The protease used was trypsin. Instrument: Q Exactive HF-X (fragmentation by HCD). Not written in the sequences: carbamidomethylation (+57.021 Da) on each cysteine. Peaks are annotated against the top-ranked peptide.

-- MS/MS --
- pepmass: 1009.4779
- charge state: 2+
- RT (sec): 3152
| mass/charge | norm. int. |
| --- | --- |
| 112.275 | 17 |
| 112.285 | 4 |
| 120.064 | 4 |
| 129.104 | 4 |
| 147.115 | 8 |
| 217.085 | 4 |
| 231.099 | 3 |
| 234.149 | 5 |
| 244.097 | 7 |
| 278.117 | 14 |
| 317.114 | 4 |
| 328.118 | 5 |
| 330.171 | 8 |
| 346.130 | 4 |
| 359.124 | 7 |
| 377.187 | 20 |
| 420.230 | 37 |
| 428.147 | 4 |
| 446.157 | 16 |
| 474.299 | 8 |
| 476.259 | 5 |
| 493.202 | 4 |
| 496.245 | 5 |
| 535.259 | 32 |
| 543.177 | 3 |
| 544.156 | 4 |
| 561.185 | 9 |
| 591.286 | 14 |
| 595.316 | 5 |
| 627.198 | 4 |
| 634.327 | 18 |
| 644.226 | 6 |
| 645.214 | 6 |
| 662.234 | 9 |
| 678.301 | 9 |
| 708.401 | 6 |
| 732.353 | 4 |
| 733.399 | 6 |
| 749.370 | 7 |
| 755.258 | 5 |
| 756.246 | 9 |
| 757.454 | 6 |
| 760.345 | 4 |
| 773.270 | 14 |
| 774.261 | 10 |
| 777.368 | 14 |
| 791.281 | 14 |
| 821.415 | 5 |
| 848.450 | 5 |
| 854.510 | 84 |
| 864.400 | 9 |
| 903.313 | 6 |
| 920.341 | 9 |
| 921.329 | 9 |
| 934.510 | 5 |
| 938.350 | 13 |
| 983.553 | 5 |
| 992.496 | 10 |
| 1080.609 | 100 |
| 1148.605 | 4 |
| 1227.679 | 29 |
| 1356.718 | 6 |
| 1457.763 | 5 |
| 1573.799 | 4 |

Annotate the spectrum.
y1 at 147.115; y4 at 474.299; y7 at 757.454; y8 at 854.510; y9 at 983.553; y10 at 1080.609; y11 at 1227.679; y12 at 1356.718; y13 at 1457.763; b3 at 317.114; b4 at 446.157; b5 at 561.185; b6 at 662.234; b7 at 791.281; b8 at 938.350; y1-H2O at 129.104; b4-H2O at 428.147; b5-H2O at 543.177; b5-NH3 at 544.156; b6-H2O at 644.226; b6-NH3 at 645.214; b7-H2O at 773.270; b7-NH3 at 774.261; b8-H2O at 920.341; b8-NH3 at 921.329; internal DT at 217.085; internal TE at 231.099; internal NE at 244.097; internal EDT-H2O at 328.118; internal EDT at 346.130; internal NED at 359.124; internal DTEF at 493.202; internal PPSVD at 496.245; internal PPSVDV at 595.316

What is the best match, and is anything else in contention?
DSNEDTEFPEPPSVDVIK
Probability: 0.99